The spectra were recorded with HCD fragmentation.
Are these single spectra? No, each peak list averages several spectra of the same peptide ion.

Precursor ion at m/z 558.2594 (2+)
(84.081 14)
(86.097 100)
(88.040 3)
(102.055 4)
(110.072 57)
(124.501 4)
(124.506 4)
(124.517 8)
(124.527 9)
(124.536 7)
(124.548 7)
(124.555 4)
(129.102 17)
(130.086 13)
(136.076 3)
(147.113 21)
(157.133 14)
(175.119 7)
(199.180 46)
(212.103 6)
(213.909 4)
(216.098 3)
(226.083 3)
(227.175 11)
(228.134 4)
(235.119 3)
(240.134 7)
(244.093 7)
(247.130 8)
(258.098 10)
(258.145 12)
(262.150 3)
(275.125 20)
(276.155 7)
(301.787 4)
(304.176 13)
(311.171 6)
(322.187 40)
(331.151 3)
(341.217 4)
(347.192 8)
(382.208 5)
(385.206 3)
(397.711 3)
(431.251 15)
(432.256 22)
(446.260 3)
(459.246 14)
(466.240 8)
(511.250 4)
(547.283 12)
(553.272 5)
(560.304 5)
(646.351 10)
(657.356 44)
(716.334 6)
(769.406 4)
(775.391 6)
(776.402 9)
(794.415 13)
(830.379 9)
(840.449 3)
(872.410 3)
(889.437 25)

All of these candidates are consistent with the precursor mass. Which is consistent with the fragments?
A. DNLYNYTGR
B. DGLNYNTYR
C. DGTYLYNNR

Option B.

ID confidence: 99%
Fragment ions: 86.097: Imm-L/I, 258.145: a3, 830.379: y6, 175.119: y1, 716.334: y5, 553.272: y4, 136.076: Imm-Y, 88.040: a1